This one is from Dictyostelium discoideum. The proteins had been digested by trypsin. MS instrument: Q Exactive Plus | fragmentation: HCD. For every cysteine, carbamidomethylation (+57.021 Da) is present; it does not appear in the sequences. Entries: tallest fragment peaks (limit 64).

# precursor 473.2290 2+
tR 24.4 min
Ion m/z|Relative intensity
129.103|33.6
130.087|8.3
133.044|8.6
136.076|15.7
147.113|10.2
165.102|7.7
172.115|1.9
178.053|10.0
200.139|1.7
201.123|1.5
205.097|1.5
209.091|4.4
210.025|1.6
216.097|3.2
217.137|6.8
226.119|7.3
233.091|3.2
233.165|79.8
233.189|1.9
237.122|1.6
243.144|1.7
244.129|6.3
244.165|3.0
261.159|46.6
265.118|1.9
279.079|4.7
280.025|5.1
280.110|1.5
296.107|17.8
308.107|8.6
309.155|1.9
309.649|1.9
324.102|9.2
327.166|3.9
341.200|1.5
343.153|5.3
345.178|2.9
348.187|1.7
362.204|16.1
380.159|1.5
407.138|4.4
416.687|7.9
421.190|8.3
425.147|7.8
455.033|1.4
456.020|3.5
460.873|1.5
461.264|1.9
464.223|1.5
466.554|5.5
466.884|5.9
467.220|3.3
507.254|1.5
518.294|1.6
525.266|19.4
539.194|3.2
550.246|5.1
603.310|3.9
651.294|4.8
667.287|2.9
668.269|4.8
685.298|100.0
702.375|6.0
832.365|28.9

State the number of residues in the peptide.
Residues: 7.

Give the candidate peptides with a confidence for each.
LFCYTNK (confidence 99%)

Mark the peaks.
129.103: y1-H2O+
130.087: y1-NH3+
133.044: Imm-C(cam)
136.076: Imm-Y
147.113: y1+
216.097: int TN
233.165: a2+
237.122: int YT-CO
243.144: y2-H2O+
244.129: y2-NH3+
261.159: b2+
265.118: int YT
280.110: int FC-CO
296.107: int CY-CO
308.107: int FC
324.102: int CY
343.153: y5++
345.178: y3-NH3+
362.204: y3+
407.138: int CYT-H2O
416.687: y6++
421.190: b3+
425.147: int CYT
464.223: parent-H2O++
507.254: y4-H2O+
525.266: y4+
539.194: int CYTN
667.287: b5-H2O+
668.269: y5-NH3+
685.298: b5+
832.365: y6+

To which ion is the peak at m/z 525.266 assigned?
m/z 525.266 represents y4+, namely the last 4 residues (YTNK), charge 1+.